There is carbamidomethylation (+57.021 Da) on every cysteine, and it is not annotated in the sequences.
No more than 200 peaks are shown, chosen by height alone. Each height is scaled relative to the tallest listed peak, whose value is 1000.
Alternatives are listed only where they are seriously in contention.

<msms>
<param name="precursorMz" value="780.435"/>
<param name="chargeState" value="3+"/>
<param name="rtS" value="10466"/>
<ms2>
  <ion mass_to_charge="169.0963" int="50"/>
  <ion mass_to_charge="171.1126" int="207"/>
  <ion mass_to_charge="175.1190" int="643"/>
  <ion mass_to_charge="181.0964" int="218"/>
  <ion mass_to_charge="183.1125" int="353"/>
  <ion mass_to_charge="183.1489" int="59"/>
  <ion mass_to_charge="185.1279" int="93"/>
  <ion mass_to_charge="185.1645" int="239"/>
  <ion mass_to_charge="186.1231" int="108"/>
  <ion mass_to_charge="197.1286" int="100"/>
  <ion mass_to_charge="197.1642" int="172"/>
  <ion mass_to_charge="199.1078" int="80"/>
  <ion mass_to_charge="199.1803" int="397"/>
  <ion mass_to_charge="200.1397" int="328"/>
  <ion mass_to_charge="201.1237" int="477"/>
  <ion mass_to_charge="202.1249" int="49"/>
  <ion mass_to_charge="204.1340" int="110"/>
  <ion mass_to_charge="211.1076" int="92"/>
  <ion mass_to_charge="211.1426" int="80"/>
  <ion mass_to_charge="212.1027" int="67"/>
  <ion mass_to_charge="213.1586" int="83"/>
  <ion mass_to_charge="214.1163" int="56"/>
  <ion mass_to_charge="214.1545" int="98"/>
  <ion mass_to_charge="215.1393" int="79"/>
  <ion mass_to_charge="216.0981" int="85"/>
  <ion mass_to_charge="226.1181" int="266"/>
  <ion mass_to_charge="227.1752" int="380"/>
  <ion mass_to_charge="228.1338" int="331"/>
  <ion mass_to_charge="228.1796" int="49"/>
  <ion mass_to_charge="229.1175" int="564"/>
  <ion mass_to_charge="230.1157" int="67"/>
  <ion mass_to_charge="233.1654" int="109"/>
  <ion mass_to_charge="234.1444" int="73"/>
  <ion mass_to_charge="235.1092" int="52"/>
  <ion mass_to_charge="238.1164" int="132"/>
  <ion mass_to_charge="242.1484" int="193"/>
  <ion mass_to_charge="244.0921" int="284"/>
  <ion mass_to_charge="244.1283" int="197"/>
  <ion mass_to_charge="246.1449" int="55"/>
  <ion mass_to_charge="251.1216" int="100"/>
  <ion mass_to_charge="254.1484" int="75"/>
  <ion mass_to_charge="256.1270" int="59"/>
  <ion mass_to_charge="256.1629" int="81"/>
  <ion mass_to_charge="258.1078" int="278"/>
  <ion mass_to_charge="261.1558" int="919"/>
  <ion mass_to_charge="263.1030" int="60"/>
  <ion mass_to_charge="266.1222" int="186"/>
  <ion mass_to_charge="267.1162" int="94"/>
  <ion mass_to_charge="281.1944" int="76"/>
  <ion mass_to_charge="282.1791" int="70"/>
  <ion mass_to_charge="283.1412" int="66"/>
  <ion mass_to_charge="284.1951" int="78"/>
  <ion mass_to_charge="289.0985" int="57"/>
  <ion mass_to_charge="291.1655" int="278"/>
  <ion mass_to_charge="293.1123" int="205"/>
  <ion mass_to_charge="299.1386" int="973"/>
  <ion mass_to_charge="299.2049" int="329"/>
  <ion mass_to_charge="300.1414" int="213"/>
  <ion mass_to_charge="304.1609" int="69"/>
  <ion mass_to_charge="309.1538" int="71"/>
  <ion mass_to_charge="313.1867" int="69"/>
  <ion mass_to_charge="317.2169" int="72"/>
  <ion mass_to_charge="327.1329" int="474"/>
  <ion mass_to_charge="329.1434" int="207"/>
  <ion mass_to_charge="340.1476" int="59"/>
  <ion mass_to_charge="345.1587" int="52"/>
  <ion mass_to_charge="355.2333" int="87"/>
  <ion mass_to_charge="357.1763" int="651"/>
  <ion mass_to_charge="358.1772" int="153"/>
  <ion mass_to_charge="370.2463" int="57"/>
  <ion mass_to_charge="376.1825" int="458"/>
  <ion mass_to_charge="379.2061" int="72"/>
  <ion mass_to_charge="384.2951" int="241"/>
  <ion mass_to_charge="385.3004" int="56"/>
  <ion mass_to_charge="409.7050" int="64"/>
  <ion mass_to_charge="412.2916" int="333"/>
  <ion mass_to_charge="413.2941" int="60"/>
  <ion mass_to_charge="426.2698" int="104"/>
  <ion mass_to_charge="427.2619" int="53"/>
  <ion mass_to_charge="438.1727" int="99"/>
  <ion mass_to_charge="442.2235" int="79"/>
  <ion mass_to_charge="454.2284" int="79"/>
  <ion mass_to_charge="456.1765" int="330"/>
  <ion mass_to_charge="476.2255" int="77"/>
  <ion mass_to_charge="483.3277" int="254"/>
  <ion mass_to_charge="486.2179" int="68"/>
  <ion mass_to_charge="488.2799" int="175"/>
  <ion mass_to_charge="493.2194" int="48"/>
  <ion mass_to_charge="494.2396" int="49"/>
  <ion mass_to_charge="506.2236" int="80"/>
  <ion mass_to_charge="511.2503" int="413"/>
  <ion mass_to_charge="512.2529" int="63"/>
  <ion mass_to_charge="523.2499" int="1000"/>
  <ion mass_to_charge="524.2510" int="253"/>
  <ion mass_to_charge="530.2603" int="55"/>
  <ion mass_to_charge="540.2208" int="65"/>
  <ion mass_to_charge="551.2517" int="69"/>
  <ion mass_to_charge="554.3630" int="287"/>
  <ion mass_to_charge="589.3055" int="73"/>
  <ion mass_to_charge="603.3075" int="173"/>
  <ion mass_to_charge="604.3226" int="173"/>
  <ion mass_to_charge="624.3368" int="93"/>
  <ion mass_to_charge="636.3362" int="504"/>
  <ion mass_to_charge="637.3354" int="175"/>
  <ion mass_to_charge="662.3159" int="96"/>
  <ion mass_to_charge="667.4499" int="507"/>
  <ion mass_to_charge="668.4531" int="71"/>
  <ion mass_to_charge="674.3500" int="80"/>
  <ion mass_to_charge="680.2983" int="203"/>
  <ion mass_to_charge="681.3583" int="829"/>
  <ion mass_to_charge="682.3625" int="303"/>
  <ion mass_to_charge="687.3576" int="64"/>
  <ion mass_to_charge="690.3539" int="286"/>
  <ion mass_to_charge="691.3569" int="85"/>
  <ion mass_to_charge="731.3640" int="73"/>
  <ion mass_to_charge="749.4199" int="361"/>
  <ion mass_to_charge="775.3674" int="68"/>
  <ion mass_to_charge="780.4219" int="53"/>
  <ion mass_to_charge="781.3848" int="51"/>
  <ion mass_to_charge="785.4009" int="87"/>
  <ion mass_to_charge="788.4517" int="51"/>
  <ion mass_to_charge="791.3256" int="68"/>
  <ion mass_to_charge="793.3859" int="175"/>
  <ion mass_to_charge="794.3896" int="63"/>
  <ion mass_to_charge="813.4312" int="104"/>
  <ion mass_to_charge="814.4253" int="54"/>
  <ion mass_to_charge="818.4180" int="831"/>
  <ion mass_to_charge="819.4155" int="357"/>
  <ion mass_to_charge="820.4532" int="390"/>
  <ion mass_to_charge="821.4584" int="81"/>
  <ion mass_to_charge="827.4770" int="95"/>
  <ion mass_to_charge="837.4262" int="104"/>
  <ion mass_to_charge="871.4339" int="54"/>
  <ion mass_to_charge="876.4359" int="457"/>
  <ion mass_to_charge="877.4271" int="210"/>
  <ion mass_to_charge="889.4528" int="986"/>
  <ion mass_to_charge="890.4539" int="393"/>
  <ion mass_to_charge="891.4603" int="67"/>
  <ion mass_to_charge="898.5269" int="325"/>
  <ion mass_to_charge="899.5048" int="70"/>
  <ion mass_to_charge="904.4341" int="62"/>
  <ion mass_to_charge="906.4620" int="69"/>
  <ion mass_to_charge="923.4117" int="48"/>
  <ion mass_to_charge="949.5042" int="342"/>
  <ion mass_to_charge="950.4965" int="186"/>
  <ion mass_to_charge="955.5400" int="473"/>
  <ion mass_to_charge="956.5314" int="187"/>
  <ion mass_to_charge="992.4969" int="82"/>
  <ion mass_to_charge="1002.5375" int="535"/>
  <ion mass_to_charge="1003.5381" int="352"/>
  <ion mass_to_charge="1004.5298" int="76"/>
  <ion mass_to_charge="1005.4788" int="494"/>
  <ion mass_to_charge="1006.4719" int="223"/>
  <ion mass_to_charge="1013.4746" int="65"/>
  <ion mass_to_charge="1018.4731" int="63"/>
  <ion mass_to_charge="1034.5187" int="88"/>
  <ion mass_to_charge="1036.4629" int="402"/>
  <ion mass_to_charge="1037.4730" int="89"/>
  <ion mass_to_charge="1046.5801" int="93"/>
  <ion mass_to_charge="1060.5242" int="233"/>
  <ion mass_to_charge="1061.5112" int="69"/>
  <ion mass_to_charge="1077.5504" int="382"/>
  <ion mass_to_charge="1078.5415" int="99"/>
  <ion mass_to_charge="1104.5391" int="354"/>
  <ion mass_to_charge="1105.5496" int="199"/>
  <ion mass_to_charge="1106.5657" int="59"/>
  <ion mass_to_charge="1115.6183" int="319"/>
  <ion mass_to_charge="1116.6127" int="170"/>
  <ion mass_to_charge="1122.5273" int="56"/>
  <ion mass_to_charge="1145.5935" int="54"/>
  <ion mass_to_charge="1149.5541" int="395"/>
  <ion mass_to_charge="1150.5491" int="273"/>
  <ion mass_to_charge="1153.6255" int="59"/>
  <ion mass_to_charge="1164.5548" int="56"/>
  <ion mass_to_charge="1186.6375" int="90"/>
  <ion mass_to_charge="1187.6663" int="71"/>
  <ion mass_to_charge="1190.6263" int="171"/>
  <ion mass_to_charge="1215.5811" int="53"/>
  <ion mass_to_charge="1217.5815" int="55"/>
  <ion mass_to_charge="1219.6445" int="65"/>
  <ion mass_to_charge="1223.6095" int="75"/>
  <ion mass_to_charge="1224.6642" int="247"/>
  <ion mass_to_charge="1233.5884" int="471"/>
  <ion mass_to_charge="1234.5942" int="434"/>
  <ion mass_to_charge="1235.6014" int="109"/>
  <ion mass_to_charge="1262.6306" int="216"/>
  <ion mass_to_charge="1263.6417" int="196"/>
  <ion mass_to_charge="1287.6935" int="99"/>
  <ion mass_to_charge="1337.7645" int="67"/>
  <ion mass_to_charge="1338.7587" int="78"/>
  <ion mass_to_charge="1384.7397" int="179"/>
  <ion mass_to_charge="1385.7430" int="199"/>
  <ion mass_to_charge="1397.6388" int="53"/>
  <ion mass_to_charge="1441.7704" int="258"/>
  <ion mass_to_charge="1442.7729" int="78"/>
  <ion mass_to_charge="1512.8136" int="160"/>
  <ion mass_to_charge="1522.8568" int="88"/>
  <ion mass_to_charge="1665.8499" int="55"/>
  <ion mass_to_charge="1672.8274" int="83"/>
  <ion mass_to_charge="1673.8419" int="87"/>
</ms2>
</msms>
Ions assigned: y2 +SK (234.1444); y3 +G (291.1655); y4 +Y (454.2284); y5 +G (511.2503); y5^2+ (256.1270); y6 +I (624.3368); y7 +G (681.3583); y8 +H (818.4180); y8^2+ (409.7050); y9 +A (889.4528); y10 +L (1002.5375); y11 +L (1115.6183); y12 +A (1186.6375); y13 +T (1287.6935); y14 +P (1384.7397); y15 +G (1441.7704); y16 +A (1512.8136); y17 +C (1672.8274); b2 +KG (186.1231); b3 +L (299.2049); b4 +I (412.2916); b5 +A (483.3277); b6 +A (554.3630); b7 +I (667.4499); b8 +C (827.4770); b9 +A (898.5269); b10 +G (955.5400); b12 +PT (1153.6255); b13 +A (1224.6642); b14 +L (1337.7645); y6-17^2+ (304.1609); y9-18 (871.4339); b2-17 (169.0963); b3-18 (281.1944); b3-17 (282.1791); b5-18^2+ (233.1654); b13-17^2+ (604.3226); a4 (384.2951); int AGP (226.1181); int GIG (228.1338); int IAA (256.1629); int AHG (266.1222); int GLI (284.1951); int CAG (289.0985); int AIC (345.1587); int GLIA (355.2333); int LAHG (379.2061); a4 M+1 (385.3004); b4 M+1 (413.2941); y5 M+1 (512.2529); b7 M+1 (668.4531); y7 M+1 (682.3625); y8 M+1 (819.4155); y9 M+1 (890.4539); y9 M+2 (891.4603); y10 M+1 (1003.5381); y11 M+1 (1116.6127); b14 M+1 (1338.7587); y14 M+1 (1385.7430); y15 M+1 (1442.7729); y17 M+1 (1673.8419)
Possible peptides:
  KGLIAAICAGPTALLAHGIGYGSK 99%
Modifications: only the fixed ones; Theoretical neutral mass: 2338.2831 Da; Intensity explained: 34%; Backbone bonds with an ion: 21 of 23; Protein match: protein deglycase (PARK7, H0YWD3)

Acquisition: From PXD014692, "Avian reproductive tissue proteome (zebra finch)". Species of origin: Taeniopygia guttata. Sample conditions: run type: fraction series; extract: RIPA buffer protein extract, SDS-PAGE in-gel tryptic digest. The protein sample was treated with trypsin for digestion. Acquisition details: instrument Q Exactive, fragmentation HCD.